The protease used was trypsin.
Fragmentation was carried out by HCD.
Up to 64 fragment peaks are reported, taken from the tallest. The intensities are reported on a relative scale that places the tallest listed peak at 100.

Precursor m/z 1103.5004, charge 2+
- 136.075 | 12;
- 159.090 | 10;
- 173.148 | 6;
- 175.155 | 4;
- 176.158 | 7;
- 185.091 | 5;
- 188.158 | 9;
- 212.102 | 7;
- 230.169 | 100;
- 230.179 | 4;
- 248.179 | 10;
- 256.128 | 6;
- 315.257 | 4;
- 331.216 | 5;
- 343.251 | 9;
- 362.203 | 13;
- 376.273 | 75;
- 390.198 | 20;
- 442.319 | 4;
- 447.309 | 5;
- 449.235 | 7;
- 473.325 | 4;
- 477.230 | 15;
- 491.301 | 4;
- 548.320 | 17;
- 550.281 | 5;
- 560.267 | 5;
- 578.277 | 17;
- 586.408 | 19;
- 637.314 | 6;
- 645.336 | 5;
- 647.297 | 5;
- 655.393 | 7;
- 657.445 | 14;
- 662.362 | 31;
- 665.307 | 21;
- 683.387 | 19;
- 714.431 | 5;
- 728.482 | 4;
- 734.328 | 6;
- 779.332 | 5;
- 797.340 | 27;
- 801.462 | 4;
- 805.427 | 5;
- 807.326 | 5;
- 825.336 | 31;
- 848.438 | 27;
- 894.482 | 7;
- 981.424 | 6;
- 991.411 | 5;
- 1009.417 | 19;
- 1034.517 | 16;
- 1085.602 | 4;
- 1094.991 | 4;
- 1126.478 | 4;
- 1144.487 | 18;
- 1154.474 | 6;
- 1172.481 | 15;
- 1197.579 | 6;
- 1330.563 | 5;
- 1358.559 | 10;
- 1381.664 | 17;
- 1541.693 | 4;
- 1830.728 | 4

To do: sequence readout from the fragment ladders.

The precursor at m/z 1103.5004, charge 2+, has a neutral mass of 2204.986 Da.

y-ion series, C-terminus onward, starting at 19.018 (water plus a proton):
y1 376.273: +357.255 = K(+229.16)
y2 491.301: +115.028 = D
y3 548.320: +57.019 = G
y4 662.362: +114.042 = N
y5 848.438: +186.076 = W
y6 1034.517: +186.079 = W
y7 1197.579: +163.062 = Y
y9 1381.664: +184.085 = a gap consistent with P + S
y10 1541.693: +160.029 = C(+57.02)
End of the y ladder to MH+: 664.30 = a stretch of undetermined residues

b-ion series, N-terminus onward, starting at 1.007 (a proton):
b1 390.198: +389.191 = C(+57.02) with the terminal +229.16
b2 477.230: +87.032 = S
b3 578.277: +101.047 = T
b4 665.307: +87.030 = S
b5 825.336: +160.029 = C(+57.02)
b7 1009.417: +184.081 = a gap consistent with P + S
b8 1172.481: +163.064 = Y
b9 1358.559: +186.078 = W
b? 1830.728: +472.169 = a stretch of undetermined residues
Final b -> MH+ less water: 357.25 = K(+229.16)

Combined: (tmt)-C(cam)STSC(cam){184.081}YWWNGDK(tmt). These steps give only the mass of each gap.

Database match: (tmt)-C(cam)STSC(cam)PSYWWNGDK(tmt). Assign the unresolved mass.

184.081 Da is PS, whose residues add up to 184.085.
Whole peptide: calculated 2205.003 Da, measured 2204.986.

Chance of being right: 0.99
Matched peaks: 136.075 (immonium Y) | 159.090 (immonium W) | 185.091 (internal PS) | 230.169 (cleaved tag) | 362.203 (a(1)) | 376.273 (y(1)) | 390.198 (b(1)) | 449.235 (a(2)) | 477.230 (b(2)) | 491.301 (y(2)) | 548.320 (y(3)) | 550.281 (a(3)) | 560.267 (b(3)-H2O) | 578.277 (b(3)) | 637.314 (a(4)) | 645.336 (y(4)-NH3) | 647.297 (b(4)-H2O) | 662.362 (y(4)) | 665.307 (b(4)) | 797.340 (a(5)) | 807.326 (b(5)-H2O) | 825.336 (b(5)) | 848.438 (y(5)) | 981.424 (a(7)) | 991.411 (b(7)-H2O) | 1009.417 (b(7)) | 1034.517 (y(6)) | 1094.991 (precursor-NH3²⁺) | 1144.487 (a(8)) | 1154.474 (b(8)-H2O) | 1172.481 (b(8)) | 1197.579 (y(7)) | 1330.563 (a(9)) | 1358.559 (b(9)) | 1381.664 (y(9)) | 1541.693 (y(10)) | 1830.728 (b(13))